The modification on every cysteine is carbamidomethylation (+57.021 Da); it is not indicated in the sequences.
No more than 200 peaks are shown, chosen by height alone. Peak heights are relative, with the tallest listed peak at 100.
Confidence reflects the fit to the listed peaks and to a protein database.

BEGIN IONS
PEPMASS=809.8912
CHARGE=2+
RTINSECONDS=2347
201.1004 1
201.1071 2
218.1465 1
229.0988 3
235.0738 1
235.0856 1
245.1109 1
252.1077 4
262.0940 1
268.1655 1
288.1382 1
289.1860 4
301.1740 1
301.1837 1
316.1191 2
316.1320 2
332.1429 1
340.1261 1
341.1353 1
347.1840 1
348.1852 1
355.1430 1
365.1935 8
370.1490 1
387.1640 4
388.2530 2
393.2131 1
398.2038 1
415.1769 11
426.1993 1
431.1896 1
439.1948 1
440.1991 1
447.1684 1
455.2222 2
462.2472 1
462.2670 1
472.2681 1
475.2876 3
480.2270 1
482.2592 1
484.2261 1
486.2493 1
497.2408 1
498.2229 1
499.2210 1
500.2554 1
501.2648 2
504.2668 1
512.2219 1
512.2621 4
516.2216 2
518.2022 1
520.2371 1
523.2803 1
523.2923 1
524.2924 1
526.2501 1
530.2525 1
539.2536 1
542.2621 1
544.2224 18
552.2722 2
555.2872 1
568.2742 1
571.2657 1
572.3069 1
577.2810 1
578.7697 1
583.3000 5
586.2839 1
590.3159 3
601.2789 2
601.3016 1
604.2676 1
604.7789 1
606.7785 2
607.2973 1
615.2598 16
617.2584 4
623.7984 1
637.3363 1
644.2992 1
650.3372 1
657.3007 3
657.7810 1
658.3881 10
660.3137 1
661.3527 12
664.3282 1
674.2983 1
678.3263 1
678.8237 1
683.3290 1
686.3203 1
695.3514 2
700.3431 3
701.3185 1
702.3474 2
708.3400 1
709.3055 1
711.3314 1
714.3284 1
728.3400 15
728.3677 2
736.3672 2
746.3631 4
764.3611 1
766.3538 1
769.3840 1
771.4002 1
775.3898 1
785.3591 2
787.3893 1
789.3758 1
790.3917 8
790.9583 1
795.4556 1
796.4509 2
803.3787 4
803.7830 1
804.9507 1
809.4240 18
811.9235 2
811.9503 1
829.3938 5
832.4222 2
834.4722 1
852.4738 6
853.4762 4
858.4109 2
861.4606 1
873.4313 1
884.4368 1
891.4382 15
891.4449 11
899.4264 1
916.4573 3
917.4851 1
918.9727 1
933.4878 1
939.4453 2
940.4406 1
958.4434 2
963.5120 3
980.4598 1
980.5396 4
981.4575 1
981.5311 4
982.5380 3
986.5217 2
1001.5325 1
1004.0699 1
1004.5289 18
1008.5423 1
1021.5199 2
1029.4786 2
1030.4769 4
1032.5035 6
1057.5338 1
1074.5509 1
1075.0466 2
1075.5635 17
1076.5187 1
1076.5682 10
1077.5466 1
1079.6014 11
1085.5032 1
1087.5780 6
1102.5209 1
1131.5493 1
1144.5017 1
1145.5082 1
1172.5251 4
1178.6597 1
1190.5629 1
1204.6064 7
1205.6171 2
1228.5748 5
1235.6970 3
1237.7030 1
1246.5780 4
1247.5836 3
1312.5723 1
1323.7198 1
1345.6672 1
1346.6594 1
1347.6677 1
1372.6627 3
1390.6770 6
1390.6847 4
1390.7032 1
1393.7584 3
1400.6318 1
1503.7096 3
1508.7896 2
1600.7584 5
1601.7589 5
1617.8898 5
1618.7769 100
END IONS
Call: PMWEALTEADSVAAK
Match confidence: confident
Could also be: none
Modified residues: none; Calculated mass: 1617.7709 Da; Error: -1.9 ppm; Explained intensity: 48%; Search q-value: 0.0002; Protein's organism: Caulobacter vibrioides; Observed mass: 1617.768 Da
Fragment annotation: prec (1618.7769), y10 (1004.5289), b4 (544.2224), y11 (1075.5635), b5 (615.2598), b6 (728.3400), y7 (661.3527), b3 (415.1769), y9 (891.4449), y11 isotope (1076.5682), y8 (790.3917), y12 (1204.6064), b7 (829.3938), internal WEA (387.1640), y13 (1390.6847), y3 (289.1860), y5 (475.2876), b2 (229.0988), y6 (590.3159), y13-18 (1372.6627), y14-18 (1503.7096), b8 (958.4434), b9 (1029.4786), a2 (201.1071), y12 isotope (1205.6171), y4 (388.2530), y10-18 (986.5217), y2 (218.1465), b10 isotope (1145.5082), b10 (1144.5017), internal MWE (447.1684), y6-18 (572.3069), y11-18 (1057.5338), b12-18 (1312.5723), y9-18 (873.4313)

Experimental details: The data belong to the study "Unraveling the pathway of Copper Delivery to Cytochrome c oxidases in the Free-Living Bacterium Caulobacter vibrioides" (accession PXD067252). The biological material was derived from Caulobacter vibrioides NA1000. Experimental condition: strain: NA1000; material: whole cells. Enzymatic digestion was performed using trypsin. The instrument was timsTOF Pro.